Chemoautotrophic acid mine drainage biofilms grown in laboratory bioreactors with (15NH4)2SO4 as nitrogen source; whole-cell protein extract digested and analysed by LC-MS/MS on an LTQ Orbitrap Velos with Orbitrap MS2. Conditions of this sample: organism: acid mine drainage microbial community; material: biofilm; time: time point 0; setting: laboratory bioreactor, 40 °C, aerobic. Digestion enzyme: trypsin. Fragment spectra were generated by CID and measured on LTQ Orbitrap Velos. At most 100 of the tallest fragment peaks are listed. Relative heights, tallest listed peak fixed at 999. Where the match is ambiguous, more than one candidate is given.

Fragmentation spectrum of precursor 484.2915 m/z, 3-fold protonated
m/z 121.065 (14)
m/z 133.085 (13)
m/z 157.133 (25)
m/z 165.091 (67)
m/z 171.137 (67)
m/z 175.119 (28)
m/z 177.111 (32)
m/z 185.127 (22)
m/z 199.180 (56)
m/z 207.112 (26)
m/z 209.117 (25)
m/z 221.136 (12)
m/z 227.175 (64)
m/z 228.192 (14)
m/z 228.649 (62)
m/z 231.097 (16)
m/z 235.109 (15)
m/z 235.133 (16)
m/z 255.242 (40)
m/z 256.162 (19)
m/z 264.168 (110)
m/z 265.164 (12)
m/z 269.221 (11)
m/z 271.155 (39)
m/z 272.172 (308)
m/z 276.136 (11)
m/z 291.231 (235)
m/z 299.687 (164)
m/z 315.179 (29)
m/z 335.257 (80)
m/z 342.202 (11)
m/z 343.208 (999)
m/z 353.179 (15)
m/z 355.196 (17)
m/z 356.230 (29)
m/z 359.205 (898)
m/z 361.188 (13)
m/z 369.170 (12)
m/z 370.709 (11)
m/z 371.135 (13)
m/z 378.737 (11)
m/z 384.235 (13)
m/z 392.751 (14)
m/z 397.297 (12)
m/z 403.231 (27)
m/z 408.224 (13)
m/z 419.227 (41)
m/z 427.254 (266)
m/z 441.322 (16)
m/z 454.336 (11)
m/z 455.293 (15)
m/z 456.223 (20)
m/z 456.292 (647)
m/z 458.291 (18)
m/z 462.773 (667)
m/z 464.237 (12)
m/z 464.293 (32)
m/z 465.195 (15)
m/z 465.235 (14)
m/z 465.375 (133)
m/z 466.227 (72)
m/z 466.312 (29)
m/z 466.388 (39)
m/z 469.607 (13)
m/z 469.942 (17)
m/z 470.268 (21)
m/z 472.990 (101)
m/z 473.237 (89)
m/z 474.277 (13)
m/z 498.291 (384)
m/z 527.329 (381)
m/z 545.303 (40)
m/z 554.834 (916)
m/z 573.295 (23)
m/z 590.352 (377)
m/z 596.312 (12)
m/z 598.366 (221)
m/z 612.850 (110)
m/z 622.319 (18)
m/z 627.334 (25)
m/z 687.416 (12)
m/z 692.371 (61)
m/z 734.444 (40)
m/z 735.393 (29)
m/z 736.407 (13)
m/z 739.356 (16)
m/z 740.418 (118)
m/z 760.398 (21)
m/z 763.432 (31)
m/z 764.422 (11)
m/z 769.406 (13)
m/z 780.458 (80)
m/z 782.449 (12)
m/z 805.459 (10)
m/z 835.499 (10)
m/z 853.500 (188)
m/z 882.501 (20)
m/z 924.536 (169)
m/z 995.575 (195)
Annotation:
| m/z | ion |
|---|---|
| 157.133 | int(LA-CO) |
| 175.119 | y1 |
| 185.127 | int(LA) |
| 199.180 | a2 |
| 227.175 | b2 |
| 228.649 | y4++ |
| 264.168 | y5++ |
| 272.172 | y2 |
| 299.687 | y6++ |
| 342.202 | b3 |
| 343.208 | y3 |
| 356.230 | y7++ |
| 456.292 | y4 |
| 527.329 | y5 |
| 598.366 | y6 |
| 612.850 | y12++ |
| 627.334 | b6 |
| 740.418 | b7 |
| 853.500 | b8 |
| 924.536 | b9 |
| 995.575 | b10 |
Ranked matches: {"ILDLGDLLAALAPR": "99%"}
Monoisotopic mass: 1449.8555 Da | Precursor mass error: -2.0 ppm | Backbone bonds with an ion: 10 of 13